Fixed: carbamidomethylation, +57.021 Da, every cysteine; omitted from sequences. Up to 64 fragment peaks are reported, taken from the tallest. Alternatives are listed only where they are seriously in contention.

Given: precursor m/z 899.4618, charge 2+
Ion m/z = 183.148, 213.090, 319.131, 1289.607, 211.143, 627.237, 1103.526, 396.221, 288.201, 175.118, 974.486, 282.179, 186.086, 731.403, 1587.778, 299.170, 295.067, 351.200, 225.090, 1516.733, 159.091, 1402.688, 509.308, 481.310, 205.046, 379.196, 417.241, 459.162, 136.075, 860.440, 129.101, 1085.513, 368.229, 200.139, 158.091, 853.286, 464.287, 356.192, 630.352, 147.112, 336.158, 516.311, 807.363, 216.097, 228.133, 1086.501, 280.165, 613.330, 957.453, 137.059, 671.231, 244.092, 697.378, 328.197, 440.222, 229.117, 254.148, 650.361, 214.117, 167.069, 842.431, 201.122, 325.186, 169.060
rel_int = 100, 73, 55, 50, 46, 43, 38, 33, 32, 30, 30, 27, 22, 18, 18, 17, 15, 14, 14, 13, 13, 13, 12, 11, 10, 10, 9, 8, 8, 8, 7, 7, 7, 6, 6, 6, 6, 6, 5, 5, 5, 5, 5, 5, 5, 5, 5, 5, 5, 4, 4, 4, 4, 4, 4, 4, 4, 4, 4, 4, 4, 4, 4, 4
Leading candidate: PIANLWENETNVELR
Estimated confidence: 99%
Formula: C79H124N22O26
Calculated mass: 1796.9057 Da
Precursor error: +1.9 ppm
Intensity explained: 66%
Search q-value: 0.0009
From protein: ATP-dependent 6-phosphofructokinase subunit alpha (PFK1, P16861)
Measured neutral mass: 1796.909 Da
Ions assigned:
| m/z | ion |
|---|---|
| 183.15 | a2 |
| 1289.61 | y10 |
| 211.14 | b2 |
| 1103.53 | y9 |
| 396.22 | b4 |
| 288.20 | y2 |
| 175.12 | y1 |
| 974.49 | y8 |
| 282.18 | b3 |
| 186.09 | int. AN |
| 731.40 | y6 |
| 1587.78 | y13 |
| 299.17 | int. IAN |
| 1516.73 | y12 |
| 159.09 | W immonium |
| 1402.69 | y11 |
| 509.31 | b5 |
| 481.31 | a5 |
| 379.20 | b4-NH3 |
| 417.24 | y3 |
| 860.44 | y7 |
| 1085.51 | y9-H2O |
| 368.23 | a4 |
| 200.14 | int. NL-CO |
| 158.09 | y1-NH3 |
| 630.35 | y5 |
| 516.31 | y4 |
| 216.10 | int. TN |
| 228.13 | int. NL |
| 1086.50 | y9-NH3 |
| 613.33 | y5-NH3 |
| 957.45 | y8-NH3 |
| 244.09 | int. EN |
| 229.12 | int. VE |
| 214.12 | int. NV |
| 842.43 | y7-H2O |
| 201.12 | int. VE-CO |

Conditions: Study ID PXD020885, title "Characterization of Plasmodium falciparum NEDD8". Taxonomy: Saccharomyces cerevisiae. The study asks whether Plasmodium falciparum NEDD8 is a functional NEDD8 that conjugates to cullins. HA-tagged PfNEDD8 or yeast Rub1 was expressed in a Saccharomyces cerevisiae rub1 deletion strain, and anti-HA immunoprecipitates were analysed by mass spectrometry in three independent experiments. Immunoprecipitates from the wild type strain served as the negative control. The sample: strain: BY4741; material: anti-HA immunoprecipitate of cell lysate; genotype: rub1 deletion expressing HA-tagged P. falciparum NEDD8; treatment: anti-HA immunoprecipitation; medium: YPD; extract: in-gel tryptic digest. Proteins were subjected to digestion with trypsin. Instrument: Q Exactive HF; fragmentation: HCD.